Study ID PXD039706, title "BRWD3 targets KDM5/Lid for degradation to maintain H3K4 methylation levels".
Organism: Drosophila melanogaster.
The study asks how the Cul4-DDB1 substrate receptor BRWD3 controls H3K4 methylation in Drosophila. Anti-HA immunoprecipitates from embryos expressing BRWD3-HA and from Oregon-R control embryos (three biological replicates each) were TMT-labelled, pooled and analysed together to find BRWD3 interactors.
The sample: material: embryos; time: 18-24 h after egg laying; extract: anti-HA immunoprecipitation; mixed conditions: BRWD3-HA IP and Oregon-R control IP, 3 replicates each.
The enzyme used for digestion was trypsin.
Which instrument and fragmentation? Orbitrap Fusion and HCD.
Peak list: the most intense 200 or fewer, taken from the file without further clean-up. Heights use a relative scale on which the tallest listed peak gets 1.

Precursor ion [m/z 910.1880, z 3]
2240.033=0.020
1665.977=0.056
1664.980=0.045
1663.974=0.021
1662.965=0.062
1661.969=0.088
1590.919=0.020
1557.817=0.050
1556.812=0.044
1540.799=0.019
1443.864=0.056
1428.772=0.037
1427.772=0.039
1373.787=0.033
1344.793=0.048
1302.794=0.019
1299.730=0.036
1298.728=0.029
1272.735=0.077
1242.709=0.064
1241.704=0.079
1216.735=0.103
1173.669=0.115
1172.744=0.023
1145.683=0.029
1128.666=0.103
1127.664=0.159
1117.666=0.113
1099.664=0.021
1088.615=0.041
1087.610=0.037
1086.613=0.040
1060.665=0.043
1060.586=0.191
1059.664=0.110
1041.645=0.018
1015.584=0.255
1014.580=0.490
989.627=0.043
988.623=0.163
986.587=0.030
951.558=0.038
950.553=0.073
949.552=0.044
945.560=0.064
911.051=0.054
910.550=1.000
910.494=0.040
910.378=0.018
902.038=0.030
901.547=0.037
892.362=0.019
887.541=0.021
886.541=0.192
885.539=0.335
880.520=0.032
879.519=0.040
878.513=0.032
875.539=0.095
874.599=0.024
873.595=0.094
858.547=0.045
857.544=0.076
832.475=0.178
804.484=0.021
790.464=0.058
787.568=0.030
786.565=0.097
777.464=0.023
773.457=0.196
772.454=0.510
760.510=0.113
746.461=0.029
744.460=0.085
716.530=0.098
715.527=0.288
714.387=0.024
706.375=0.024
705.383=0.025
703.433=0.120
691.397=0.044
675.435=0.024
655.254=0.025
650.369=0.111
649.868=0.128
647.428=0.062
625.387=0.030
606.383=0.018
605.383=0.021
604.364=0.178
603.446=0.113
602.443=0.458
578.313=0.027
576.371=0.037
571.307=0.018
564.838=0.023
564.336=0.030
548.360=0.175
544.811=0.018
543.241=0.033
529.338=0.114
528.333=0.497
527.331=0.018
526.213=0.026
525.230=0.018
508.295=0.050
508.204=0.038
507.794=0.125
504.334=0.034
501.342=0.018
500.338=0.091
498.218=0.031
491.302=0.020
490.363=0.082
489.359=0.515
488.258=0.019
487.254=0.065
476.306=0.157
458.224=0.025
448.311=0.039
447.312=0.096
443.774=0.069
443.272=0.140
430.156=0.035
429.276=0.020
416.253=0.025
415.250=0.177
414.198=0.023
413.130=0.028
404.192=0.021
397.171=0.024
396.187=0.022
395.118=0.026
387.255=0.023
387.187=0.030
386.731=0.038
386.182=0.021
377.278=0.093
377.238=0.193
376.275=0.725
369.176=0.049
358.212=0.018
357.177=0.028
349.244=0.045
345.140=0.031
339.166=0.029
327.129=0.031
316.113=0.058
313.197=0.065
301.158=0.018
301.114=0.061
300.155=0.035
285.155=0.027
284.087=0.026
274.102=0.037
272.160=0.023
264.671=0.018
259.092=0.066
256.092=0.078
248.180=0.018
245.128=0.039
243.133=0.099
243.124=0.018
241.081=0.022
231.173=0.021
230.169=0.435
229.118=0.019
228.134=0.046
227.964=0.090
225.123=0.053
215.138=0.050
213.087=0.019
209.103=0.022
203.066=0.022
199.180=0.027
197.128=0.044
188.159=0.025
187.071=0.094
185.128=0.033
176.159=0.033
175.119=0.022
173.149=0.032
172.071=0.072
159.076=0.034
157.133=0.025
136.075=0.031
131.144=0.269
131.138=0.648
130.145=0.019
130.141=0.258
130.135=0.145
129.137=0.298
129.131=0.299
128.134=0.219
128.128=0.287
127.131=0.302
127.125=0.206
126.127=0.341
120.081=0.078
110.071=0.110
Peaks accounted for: 120.081 immonium F | 126.127 reporter ion | 127.125 reporter ion | 127.131 reporter ion | 128.128 reporter ion | 128.134 reporter ion | 129.131 reporter ion | 129.137 reporter ion | 130.135 reporter ion | 130.141 reporter ion | 130.145 reporter ion | 131.138 reporter ion | 131.144 reporter ion | 157.133 IA-CO internal | 159.076 SA internal | 172.071 NG internal | 185.128 IA internal | 187.071 GE internal | 203.066 DS internal | 215.138 IE-CO internal | 225.123 IE-H2O internal | 228.134 LN internal | 230.169 intact tag | 231.173 intact tag 13C | 241.081 EE-H2O internal | 243.133 IE internal | 245.128 PF internal | 256.092 ADS-H2O internal | 259.092 EE internal | 272.160 SAI internal | 274.102 ADS internal | 285.155 LNG internal | 300.155 IAD internal | 301.114 NGE internal | 316.113 GEE internal | 339.166 ELN-H2O internal | 345.140 ADSA internal | 357.177 ELN internal | 358.212 LPF internal | 376.275 y1+ | 377.278 y1+ 13C | 387.187 IADS internal | 387.255 a2+ | 414.198 ELNG internal | 415.250 b2+ | 416.253 b2+ 13C | 430.156 NGEE internal | 487.254 PFIE internal | 488.258 PFIE internal 13C | 489.359 y2+ | 490.363 y2+ 13C | 500.338 a3+ | 501.342 a3+ 13C | 528.333 b3+ | 529.338 b3+ 13C | 602.443 y3+ | 603.446 y3+ 13C | 625.387 b4+ | 715.527 y4+ | 716.530 y4+ 13C | 744.460 a5+ | 772.454 b5+ | 773.457 b5+ 13C | 786.565 y5+ | 787.568 y5+ 13C | 857.544 a6+ | 858.547 a6+ 13C | 873.595 y6+ | 874.599 y6+ 13C | 885.539 b6+ | 886.541 b6+ 13C | 887.541 b6+ 13C2 | 986.587 a7+ | 988.623 y7+ | 989.627 y7+ 13C | 1014.580 b7+ | 1015.584 b7+ 13C | 1041.645 y8-H2O+ | 1059.664 y8+ | 1060.665 y8+ 13C | 1099.664 a8+ | 1127.664 b8+ | 1128.666 b8+ 13C | 1172.744 y9+ | 1241.704 b9+ | 1242.709 b9+ 13C | 1298.728 b10+ | 1299.730 b10+ 13C | 1427.772 b11+ | 1428.772 b11+ 13C | 1556.812 b12+ | 1557.817 b12+ 13C
Sequence: (tmt)-GQLPFIELNGEEIADSAIIIK(tmt)
Probability: 99%
Monoisotopic mass: 2727.5464 Da; Precursor mass error: -1.6 ppm; Share of listed intensity explained: 65%; Bonds covered: 19 of 20; Measured neutral mass: 2727.542 Da